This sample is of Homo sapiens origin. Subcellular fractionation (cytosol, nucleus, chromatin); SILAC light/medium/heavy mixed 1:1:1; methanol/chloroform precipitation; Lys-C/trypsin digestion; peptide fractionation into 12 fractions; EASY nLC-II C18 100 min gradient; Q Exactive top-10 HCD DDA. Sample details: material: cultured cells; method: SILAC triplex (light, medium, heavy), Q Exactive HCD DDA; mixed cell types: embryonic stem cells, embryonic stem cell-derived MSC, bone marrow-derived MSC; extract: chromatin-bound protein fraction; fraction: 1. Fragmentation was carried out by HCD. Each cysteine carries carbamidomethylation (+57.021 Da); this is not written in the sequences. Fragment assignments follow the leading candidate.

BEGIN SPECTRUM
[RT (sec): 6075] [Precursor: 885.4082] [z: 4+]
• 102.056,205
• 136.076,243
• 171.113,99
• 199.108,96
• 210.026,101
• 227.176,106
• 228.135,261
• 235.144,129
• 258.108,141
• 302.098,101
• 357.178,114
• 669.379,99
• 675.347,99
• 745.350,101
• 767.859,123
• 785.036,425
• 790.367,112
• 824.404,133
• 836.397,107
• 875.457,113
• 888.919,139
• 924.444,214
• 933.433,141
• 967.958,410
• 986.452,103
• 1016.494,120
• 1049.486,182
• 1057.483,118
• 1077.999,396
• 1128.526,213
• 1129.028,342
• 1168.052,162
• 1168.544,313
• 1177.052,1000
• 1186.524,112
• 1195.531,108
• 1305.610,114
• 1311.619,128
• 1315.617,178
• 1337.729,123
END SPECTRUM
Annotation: 102.056 = Imm-E | 136.076 = Imm-Y | 171.113 = internal GI | 199.108 = internal PT | 228.135 = b2 | 258.108 = internal QE | 302.098 = internal DEG | 357.178 = b3 | 675.347 = y5 | 767.859 = y13(2+) | 785.036 = y21(3+) | 790.367 = y6 | 824.404 = y14(2+) | 888.919 = y15(2+) | 924.444 = y16(2+) | 967.958 = y17(2+) | 986.452 = b9 | 1049.486 = y18(2+) | 1057.483 = b10 | 1077.999 = y19(2+) | 1128.526 = y20(2+) | 1129.028 = y20(2+) M+1 | 1168.052 = y21-H2O(2+) | 1168.544 = y21-NH3(2+) | 1177.052 = y21(2+) | 1186.524 = b11 | 1305.610 = y24(2+)
Potential peptides: {"VQESLQDEGAEPTGYSAELSSEGIRDDRNEEK": "99%"}
Mods: none
Chemical formula: C144H228N42O62
Precursor error: +1.6 ppm
Explained intensity: 79%
Backbone bonds with an ion: 16 of 31
Neutral mass: 3537.604 Da